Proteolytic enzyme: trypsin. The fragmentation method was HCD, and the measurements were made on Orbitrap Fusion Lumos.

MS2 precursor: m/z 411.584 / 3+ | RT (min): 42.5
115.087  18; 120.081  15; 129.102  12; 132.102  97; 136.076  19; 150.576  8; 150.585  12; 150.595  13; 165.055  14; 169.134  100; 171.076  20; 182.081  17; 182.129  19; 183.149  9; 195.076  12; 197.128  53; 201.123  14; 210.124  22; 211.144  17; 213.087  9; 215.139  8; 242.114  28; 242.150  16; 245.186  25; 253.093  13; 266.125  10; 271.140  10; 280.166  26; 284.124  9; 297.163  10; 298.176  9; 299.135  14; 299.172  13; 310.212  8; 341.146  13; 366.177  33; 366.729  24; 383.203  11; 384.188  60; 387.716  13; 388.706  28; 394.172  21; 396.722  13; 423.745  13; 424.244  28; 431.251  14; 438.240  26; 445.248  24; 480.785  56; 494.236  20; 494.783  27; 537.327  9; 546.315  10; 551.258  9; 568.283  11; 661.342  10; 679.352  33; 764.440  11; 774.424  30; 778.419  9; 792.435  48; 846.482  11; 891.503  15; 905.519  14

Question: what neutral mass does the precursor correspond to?
Subtract 1.00728 from the m/z and multiply the result by 3: 1231.730 Da.

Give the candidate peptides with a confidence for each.
1. IDHQGKLPVLL (prob. 99%)

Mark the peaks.
132.102 [y1] | 245.186 [y2] | 366.177 [b3] | 494.236 [b4] | 551.258 [b5] | 679.352 [b6] | 792.435 [b7] | 396.722 [b7^2] | 445.248 [b8^2] | 494.783 [b9^2] | 661.342 [b6-H2O] | 774.424 [b7-H2O] | 387.716 [b7-H2O^2] | 201.123 [a2] | 764.440 [a7] | 310.212 [int. LPV]

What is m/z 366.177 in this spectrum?
The ion b3 accounts for m/z 366.177: the first 3 residues (IDH), charge 1+.

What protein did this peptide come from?
Serine protease HTRA1 (HTRA1, Q92743), residues 256 to 266.

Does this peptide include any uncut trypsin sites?
Yes, 1; the enzyme did not cut after K6.

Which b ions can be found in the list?
b3, b4, b5, b6, b7, b8 and b9.